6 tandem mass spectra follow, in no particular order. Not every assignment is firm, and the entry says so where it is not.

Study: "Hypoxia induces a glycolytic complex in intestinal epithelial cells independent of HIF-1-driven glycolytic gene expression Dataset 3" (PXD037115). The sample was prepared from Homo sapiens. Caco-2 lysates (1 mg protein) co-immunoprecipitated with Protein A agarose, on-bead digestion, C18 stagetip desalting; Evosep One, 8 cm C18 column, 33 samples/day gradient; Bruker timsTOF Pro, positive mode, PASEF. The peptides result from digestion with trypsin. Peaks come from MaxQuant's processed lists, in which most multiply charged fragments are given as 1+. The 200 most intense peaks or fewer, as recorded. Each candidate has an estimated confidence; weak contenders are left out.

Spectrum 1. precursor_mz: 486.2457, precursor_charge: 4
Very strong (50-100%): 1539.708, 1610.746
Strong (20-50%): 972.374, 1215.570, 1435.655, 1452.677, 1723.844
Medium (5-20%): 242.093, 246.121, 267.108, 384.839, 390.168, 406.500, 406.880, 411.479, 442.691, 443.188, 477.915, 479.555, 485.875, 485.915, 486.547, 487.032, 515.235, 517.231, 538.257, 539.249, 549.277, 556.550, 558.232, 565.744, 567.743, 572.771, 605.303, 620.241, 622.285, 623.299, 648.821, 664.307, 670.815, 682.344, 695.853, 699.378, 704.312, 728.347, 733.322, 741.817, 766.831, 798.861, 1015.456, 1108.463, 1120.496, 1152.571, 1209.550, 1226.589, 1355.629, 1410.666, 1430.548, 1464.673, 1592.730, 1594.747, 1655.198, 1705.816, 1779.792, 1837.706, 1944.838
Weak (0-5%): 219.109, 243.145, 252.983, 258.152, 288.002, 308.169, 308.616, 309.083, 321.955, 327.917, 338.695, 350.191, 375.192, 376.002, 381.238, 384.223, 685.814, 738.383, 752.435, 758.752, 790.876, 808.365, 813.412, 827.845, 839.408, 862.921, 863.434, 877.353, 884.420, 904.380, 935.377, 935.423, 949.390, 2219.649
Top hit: AFLASPEYVNLPINGNGK with a potassium ion in place of a proton (+37.956 Da) (unlocalised)
Confidence in the match: low, 40%
Interpreted peaks:
mz,ion
219.11,b2
350.19,y7²⁺
375.19,y4
682.34,y7-NH3
699.38,y7
1355.63,y12
1435.66,y13-NH3
1452.68,y13
1539.71,y14
1592.73,y15-H2O
1610.75,y15
1705.82,y16-H2O
1723.84,y16

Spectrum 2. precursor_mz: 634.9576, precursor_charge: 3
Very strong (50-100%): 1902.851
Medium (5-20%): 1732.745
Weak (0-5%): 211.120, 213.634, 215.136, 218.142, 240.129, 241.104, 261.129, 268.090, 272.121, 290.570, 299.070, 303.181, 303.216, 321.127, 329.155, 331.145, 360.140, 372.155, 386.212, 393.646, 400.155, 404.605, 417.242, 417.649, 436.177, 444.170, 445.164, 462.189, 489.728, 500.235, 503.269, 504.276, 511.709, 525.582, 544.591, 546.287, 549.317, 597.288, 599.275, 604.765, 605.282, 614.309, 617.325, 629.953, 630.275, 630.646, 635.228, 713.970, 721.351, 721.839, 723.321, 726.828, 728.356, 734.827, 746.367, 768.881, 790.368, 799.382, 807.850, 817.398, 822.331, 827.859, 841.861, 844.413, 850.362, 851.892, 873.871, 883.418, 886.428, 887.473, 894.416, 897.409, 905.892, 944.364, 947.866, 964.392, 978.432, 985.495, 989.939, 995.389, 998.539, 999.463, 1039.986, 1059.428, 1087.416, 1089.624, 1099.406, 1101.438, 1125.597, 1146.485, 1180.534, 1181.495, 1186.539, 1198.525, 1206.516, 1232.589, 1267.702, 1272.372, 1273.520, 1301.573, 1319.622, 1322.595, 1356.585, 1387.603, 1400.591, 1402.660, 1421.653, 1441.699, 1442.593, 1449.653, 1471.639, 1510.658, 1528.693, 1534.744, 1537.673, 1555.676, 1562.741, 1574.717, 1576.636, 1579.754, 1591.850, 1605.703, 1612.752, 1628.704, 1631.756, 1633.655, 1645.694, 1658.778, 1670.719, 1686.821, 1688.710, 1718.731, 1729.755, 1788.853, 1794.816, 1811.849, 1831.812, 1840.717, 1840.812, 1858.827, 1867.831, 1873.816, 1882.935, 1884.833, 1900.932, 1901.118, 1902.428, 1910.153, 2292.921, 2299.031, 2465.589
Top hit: AVC[Carbamidomethyl]MLSNTTAIAEAWAR plus a potassium ion in place of a proton (+37.956 Da), site not determined
Confidence in the match: very low, 30%
Interpreted peaks:
mz,ion
331.15,b3
444.17,b4-H2O
462.19,b4
503.27,y4
721.35,y13²⁺
978.43,b9
1400.59,b13
1441.70,y13
1471.64,b14
1555.68,y14-NH3
1732.75,y15
1831.81,y16
1902.85,prec

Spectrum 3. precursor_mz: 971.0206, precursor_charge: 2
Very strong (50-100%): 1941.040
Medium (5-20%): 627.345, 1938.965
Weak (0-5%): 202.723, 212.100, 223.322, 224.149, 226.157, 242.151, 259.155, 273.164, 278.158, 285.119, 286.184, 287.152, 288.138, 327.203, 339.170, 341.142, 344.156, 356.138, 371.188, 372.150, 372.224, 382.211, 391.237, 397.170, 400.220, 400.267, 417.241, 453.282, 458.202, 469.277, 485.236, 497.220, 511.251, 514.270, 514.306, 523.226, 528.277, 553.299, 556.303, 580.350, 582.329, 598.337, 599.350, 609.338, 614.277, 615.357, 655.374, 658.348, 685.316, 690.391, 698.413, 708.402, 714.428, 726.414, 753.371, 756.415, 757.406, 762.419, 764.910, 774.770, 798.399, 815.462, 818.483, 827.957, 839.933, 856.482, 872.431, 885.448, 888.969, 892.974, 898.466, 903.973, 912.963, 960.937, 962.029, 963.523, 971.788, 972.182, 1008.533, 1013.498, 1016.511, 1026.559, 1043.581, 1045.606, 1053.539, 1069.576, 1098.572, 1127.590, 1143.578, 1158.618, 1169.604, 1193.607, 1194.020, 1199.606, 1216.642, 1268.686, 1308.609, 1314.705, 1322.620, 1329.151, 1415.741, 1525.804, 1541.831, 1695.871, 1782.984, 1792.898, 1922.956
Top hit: ASAGIQVVGDDLTVTNPKR
Confidence in the match: high, 99%
Formula: C82H141N25O29; Explained intensity: 72%; Cleavages seen: 14 of 18
Interpreted peaks:
mz,ion
212.10,b3-H2O
242.15,int AGI
286.18,y2-NH3
327.20,int QVV
372.22,a5
382.21,b5-H2O
400.22,b5
400.27,y3
511.25,b6-NH3
514.31,y4
528.28,b6
598.34,y5-NH3
599.35,a7
609.34,b7-H2O
615.36,y5
627.35,b7
708.40,b8-H2O
714.43,y6
726.41,b8
762.42,y14-H2O²⁺
827.96,y15²⁺
856.48,y16²⁺
898.47,b10
962.03,prec-H2O²⁺
1013.50,b11
1026.56,y9-NH3
1043.58,y9
1158.62,y10
1314.71,y12
1541.83,y14
1782.98,y17
1941.04,prec

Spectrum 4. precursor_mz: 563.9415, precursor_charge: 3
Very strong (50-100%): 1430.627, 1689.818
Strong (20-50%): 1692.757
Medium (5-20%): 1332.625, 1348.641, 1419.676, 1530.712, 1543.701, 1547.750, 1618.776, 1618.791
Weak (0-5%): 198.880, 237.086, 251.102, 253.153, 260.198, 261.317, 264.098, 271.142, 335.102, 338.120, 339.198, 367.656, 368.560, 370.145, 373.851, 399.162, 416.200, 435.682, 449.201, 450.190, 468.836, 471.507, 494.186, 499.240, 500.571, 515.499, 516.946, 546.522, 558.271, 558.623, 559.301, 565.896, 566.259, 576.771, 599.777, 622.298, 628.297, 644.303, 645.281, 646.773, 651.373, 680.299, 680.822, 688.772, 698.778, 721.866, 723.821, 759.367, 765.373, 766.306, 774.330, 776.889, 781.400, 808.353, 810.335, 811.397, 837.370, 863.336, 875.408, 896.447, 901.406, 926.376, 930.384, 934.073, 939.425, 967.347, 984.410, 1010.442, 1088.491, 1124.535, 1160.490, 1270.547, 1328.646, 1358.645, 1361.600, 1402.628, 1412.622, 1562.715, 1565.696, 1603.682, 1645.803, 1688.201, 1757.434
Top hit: no peptide assigned

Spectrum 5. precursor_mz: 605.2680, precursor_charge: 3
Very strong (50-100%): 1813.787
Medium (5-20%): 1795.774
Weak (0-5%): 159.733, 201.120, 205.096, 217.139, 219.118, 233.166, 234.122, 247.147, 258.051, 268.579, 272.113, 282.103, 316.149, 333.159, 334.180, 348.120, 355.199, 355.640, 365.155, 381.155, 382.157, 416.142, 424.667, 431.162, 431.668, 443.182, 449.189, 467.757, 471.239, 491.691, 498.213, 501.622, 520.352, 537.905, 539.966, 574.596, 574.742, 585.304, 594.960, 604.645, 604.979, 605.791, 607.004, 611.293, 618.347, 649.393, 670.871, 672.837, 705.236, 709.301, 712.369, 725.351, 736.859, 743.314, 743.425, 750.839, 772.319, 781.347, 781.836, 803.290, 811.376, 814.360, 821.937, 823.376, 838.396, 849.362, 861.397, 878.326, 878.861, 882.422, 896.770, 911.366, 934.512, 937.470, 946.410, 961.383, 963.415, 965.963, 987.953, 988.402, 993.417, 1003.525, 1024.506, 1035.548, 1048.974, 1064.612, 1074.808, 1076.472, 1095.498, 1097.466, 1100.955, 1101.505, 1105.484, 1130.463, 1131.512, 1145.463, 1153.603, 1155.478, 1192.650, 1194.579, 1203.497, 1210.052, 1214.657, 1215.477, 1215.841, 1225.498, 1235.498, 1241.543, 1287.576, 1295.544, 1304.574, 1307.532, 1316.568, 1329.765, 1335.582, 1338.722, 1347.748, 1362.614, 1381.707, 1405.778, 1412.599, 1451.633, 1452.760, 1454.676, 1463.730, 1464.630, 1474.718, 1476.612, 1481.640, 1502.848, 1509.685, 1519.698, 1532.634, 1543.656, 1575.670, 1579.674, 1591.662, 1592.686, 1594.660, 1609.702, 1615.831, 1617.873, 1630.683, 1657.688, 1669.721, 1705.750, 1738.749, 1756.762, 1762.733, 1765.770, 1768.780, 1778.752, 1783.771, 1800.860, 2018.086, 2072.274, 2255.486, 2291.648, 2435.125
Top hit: GFQFVSSSLPDIC[Carbamidomethyl]YR, carrying a calcium ion in place of two protons (+37.947 Da) at an undetermined site
Confidence in the match: low, 40%
Interpreted peaks:
mz,ion
205.10,b2
333.16,b3
431.16,y6²⁺
498.21,y3
574.74,y9²⁺
611.29,y4
1130.46,y9-H2O
1203.50,b11
1235.50,y10
1316.57,b12
1476.61,b13
1481.64,y12
1592.69,y13-NH3
1609.70,y13
1738.75,y14-H2O
1756.76,y14
1813.79,prec

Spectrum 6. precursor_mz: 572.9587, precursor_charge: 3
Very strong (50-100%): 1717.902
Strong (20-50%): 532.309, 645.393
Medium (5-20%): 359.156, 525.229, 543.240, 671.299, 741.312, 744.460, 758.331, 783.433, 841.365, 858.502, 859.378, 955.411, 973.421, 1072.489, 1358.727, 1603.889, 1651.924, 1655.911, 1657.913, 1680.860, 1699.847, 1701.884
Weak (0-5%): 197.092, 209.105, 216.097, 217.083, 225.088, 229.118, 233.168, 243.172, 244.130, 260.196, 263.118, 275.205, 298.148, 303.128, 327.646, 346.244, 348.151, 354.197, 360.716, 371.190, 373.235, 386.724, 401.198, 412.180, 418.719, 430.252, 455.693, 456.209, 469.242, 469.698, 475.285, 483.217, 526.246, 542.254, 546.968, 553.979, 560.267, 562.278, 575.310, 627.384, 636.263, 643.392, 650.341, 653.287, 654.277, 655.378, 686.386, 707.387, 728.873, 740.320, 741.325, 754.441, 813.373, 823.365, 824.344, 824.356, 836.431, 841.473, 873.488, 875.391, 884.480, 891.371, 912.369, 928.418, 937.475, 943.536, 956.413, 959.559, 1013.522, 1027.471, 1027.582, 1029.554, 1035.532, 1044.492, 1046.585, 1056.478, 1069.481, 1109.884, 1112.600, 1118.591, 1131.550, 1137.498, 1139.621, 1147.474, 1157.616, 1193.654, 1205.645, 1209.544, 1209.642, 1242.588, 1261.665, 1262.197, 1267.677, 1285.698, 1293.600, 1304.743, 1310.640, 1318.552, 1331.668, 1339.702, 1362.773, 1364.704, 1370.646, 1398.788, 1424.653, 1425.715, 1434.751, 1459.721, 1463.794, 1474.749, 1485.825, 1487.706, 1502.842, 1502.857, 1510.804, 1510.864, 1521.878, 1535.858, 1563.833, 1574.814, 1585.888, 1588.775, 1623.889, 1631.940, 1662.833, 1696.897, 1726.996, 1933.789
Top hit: no confident match